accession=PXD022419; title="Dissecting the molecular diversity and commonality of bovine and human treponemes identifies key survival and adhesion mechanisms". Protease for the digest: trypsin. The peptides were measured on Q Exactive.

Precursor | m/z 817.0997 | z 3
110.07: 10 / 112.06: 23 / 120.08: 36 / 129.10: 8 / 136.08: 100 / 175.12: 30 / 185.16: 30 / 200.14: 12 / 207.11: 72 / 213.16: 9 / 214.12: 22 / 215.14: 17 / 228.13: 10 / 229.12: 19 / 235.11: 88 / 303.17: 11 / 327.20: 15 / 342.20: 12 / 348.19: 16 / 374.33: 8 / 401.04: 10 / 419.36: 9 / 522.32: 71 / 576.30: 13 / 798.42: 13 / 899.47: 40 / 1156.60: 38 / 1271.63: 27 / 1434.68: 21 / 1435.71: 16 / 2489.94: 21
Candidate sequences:
  YALVEIVNLYDSGLTFEPIHR [almost certain]
Theoretical neutral mass: 2448.2689 Da
Matched intensity: 85%
Cleavages seen: 10 of 20
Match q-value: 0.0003
Protein: DUF1015 domain-containing protein (TPE_1961, S5ZVT9)
Observed mass: 2448.277 Da
Order not shown by the fragments: Y1-A2, V4-E5, I6-L9, S12-L14, F16-E17, P18-H20
Assigned peaks:
* 175.12 = y1 +R
* 522.32 = y4 +PIH
* 798.42 = y6 +FE
* 899.47 = y7 +T
* 1156.60 = y10 +SGL
* 1271.63 = y11 +D
* 1434.68 = y12 +Y
* 235.11 = b2 +YA
* 348.19 = b3 +L
* 576.30 = b5 +VE
* 207.11 = a2
* 185.16 = internal-LV-CO
* 200.14 = internal-NL-CO
* 213.16 = internal-LV
* 214.12 = internal-VN
* 215.14 = internal-LT
* 228.13 = internal-NL
* 229.12 = internal-VE
* 342.20 = internal-LVE
* 110.07 = imm(H)
* 120.08 = imm(F)
* 136.08 = imm(Y)